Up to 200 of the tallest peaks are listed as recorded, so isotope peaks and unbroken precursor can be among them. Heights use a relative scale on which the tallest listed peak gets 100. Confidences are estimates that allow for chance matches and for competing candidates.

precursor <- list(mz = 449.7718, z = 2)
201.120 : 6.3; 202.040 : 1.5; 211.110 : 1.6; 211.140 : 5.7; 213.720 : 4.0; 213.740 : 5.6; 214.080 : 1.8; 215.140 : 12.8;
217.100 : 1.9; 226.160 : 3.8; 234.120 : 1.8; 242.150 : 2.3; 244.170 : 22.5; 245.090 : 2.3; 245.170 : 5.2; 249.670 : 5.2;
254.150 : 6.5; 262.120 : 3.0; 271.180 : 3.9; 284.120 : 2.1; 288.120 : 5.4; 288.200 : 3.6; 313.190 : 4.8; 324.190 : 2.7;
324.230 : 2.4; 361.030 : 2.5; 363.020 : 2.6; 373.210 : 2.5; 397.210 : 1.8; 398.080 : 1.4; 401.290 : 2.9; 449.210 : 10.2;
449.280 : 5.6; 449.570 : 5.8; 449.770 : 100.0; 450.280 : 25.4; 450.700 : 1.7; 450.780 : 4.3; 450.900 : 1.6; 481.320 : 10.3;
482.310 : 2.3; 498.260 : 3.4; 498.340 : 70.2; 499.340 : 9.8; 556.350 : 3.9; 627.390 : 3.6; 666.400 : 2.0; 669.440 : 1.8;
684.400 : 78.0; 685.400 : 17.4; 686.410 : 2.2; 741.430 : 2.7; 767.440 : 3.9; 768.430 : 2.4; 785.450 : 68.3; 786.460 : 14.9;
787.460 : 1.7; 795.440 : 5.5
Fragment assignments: [(288.20, "y2"), (401.29, "y3"), (498.34, "y4"), (249.67, "y4^2+"), (627.39, "y5"), (684.40, "y6"), (785.45, "y7"), (215.14, "b2"), (498.26, "b5"), (271.18, "y2-NH3"), (481.32, "y4-NH3"), (666.40, "y6-H2O"), (767.44, "y7-H2O"), (768.43, "y7-NH3"), (254.15, "b3-H2O"), (244.17, "a3"), (449.77, "precursor^2+"), (288.12, "TGE internal"), (324.23, "PLI internal"), (397.21, "GEPL internal"), (499.34, "y4 isotope"), (685.40, "y6 isotope"), (786.46, "y7 isotope"), (787.46, "y7 2nd isotope")]
Likeliest peptide: ITGEPLIR
Estimated confidence: 0.99
Error: +0.8 ppm
Explained intensity: 77%
Neutral mass: 897.529 Da
Termini: one end was not made by the enzyme
Residues whose order the peaks leave open: I7-R8

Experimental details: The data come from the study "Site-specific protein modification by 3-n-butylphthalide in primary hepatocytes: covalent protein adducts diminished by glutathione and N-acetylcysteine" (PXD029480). The biological source of the sample is Rattus norvegicus. Digestion of the proteins employed trypsin. Instrument for these spectra: Q Exactive HF-X.